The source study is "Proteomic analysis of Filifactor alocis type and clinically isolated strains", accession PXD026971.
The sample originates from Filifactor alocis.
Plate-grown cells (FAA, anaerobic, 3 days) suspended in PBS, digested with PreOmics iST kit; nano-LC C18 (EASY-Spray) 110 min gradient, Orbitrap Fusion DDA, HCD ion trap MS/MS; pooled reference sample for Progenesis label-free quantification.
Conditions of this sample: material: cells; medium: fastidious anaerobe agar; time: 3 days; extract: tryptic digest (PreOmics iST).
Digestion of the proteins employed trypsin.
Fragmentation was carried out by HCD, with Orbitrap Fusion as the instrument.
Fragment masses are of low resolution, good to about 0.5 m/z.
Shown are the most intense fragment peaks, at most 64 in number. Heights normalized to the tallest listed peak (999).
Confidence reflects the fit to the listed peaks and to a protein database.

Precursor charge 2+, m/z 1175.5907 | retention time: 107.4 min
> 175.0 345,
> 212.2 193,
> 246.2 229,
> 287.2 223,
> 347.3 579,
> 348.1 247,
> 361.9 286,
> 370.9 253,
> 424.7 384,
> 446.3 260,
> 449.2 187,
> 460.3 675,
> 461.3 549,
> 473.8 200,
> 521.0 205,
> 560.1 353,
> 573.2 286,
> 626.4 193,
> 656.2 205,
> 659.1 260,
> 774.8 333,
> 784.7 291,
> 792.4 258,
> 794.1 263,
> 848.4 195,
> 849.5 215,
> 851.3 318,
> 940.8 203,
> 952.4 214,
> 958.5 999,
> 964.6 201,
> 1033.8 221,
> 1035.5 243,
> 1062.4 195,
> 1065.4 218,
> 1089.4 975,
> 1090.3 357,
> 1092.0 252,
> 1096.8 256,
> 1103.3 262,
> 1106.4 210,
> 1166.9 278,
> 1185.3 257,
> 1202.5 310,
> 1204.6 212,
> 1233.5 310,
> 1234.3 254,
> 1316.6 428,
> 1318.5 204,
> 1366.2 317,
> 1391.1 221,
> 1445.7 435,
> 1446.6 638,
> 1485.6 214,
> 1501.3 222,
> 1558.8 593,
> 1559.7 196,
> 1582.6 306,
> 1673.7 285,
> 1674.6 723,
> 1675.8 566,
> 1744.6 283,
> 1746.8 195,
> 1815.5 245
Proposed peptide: GTAGFTAADIENLMNEAALLTAR, probability 0.99
Modified residues: none; Monoisotopic mass: 2349.1635 Da; Precursor mass error: +1.4 ppm; Matched intensity: 41%; Bond coverage: 15 of 22; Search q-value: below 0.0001; Source protein: ATP-dependent zinc metalloprotease FtsH (ftsH, D6GSH1); Protein positions: 363-385; Measured neutral mass: 2349.167 Da; Residues whose order the peaks leave open: G1-T2, A3-G4, F5-A7, N15-A18
Matched peaks:
> 175.0 345 "y1",
> 212.2 193 "b3-H2O",
> 246.2 229 "y2",
> 287.2 223 "b4",
> 347.3 579 "y3",
> 348.1 247 "?",
> 361.9 286 "?",
> 370.9 253 "?",
> 424.7 384 "?",
> 446.3 260 "?",
> 449.2 187 "?",
> 460.3 675 "y4",
> 461.3 549 "?",
> 473.8 200 "?",
> 521.0 205 "?",
> 560.1 353 "?",
> 573.2 286 "y5",
> 626.4 193 "y6-H2O",
> 656.2 205 "?",
> 659.1 260 "b8-H2O or y12++",
> 774.8 333 "?",
> 784.7 291 "?",
> 792.4 258 "b9",
> 794.1 263 "?",
> 848.4 195 "?",
> 849.5 215 "?",
> 851.3 318 "?",
> 940.8 203 "?",
> 952.4 214 "?",
> 958.5 999 "y9",
> 964.6 201 "?",
> 1033.8 221 "?",
> 1035.5 243 "?",
> 1062.4 195 "?",
> 1065.4 218 "?",
> 1089.4 975 "y10",
> 1090.3 357 "y10 isotope",
> 1092.0 252 "?",
> 1096.8 256 "y21++",
> 1103.3 262 "?",
> 1106.4 210 "?",
> 1166.9 278 "?",
> 1185.3 257 "?",
> 1202.5 310 "y11",
> 1204.6 212 "?",
> 1233.5 310 "?",
> 1234.3 254 "?",
> 1316.6 428 "y12",
> 1318.5 204 "?",
> 1366.2 317 "?",
> 1391.1 221 "?",
> 1445.7 435 "y13",
> 1446.6 638 "?",
> 1485.6 214 "?",
> 1501.3 222 "?",
> 1558.8 593 "y14",
> 1559.7 196 "y14 isotope",
> 1582.6 306 "?",
> 1673.7 285 "y15",
> 1674.6 723 "?",
> 1675.8 566 "?",
> 1744.6 283 "y16",
> 1746.8 195 "?",
> 1815.5 245 "?"